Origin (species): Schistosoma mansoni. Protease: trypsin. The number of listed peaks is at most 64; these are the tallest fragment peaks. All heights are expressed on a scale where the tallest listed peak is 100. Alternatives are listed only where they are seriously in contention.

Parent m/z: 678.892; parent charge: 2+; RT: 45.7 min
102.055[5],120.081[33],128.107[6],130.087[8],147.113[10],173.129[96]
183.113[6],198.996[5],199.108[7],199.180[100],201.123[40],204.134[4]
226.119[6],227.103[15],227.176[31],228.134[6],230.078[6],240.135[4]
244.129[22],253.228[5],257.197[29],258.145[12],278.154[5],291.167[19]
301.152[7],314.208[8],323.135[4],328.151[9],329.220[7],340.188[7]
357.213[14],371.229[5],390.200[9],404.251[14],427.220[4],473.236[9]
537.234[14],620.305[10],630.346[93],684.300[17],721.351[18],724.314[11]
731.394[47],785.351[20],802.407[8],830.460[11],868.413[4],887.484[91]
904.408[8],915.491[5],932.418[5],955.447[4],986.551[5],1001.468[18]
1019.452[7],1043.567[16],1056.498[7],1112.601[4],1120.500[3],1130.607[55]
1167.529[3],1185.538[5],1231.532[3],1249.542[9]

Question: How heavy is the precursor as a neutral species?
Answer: Take the m/z, subtract 1.00728, multiply what remains by 2, and you get 1355.769 Da.

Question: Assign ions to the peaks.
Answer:
* 147.113 = y1
* 204.134 = y2
* 291.167 = y3
* 404.251 = y4
* 630.346 = y6
* 731.394 = y7
* 830.460 = y8
* 887.484 = y9
* 986.551 = y10
* 1043.567 = y11
* 1130.607 = y12
* 227.176 = b2
* 314.208 = b3
* 371.229 = b4
* 130.087 = y1-NH3
* 1112.601 = y12-H2O
* 199.180 = a2
* 199.108 = int(TP)
* 226.119 = int(SGV-H2O)
* 227.103 = int(PE)
* 240.135 = int(ISG-H2O)
* 244.129 = int(SGV)
* 258.145 = int(ISG)
* 301.152 = int(SGVG)
* 328.151 = int(TPE)
* 340.188 = int(PEI)
* 357.213 = int(ISGV)
* 427.220 = int(VTPE)
* 102.055 = imm. E

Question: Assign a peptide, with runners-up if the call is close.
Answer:
#1 LISGVGVTPEISGK, probability 0.99
Another precursor seems to contribute: SLLNDNKETSFTFM(ox)NEK (3+), giving b2 201.123, y3 390.200, y4 537.234, y5 684.300, y6 785.351, y7 932.418, y8 1019.452, y9 1120.500, y10 1249.542